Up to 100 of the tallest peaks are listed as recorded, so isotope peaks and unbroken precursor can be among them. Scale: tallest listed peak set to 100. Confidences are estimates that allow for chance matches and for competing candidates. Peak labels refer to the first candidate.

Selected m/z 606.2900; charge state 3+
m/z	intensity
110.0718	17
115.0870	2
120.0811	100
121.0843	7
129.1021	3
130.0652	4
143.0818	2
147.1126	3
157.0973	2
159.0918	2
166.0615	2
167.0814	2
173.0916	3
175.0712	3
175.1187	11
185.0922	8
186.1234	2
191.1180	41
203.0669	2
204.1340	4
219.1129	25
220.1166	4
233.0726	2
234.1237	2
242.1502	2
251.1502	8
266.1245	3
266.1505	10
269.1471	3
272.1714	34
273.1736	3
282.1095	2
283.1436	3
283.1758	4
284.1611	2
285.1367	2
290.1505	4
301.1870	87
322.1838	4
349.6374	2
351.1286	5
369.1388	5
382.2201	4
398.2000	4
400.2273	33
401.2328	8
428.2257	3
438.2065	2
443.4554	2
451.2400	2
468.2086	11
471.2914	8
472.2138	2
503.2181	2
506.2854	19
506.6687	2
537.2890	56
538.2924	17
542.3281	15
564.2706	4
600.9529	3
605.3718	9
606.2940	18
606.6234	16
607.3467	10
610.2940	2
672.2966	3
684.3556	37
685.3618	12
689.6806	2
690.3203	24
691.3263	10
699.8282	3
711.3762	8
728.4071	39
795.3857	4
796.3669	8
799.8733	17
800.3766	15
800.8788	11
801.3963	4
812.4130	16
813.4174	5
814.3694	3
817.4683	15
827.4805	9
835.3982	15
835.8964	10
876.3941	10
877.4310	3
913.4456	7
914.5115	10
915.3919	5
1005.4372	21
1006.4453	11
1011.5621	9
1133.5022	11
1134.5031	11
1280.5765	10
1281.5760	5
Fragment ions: y1 (175.1187), y2 (272.1714), y3 (400.2273), y4 (537.2890), y4^2 (269.1471), y5 (684.3556), y6 (812.4130), y8^2 (564.2706), y10^2 (699.8282), y12^2 (799.8733), y13^2 (835.3982), b2 (219.1129), b3 (290.1505), b6 (690.3203), b7 (876.3941), b8 (1005.4372), b8^2 (503.2181), b9 (1133.5022), b10 (1280.5765), y3-H2O (382.2201), y6-NH3 (795.3857), y6-NH3^2 (398.2000), b6-H2O (672.2966), a2 (191.1180), internal-AA-CO (115.0870), internal-AA (143.0818), internal-HQ (266.1245), internal-AAER (428.2257), internal-AERD (472.2138), Imm-H (110.0718), Imm-F (120.0811), Imm-W (159.0918), Imm-F 13C (121.0843), b2 13C (220.1166), y2 13C (273.1736), y3 13C (401.2328), y4 13C (538.2924), y5 13C (685.3618), b6 13C (691.3263), y12^2 13C (800.3766), y12^2 13C2 (800.8788), y6 13C (813.4174), y13^2 13C (835.8964), b8 13C (1006.4453), b9 13C (1134.5031), b10 13C (1281.5760)
Putative peptide: FAAERDWEQFHQPR
Probability: 99%
Mods: none | Formula: C82H113N25O23 | Organism: Homo sapiens | Measured neutral mass: 1815.848 Da | Stretches of unproven order: R5-D6

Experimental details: This sample is of Homo sapiens origin. The peptide ions were fragmented by HCD.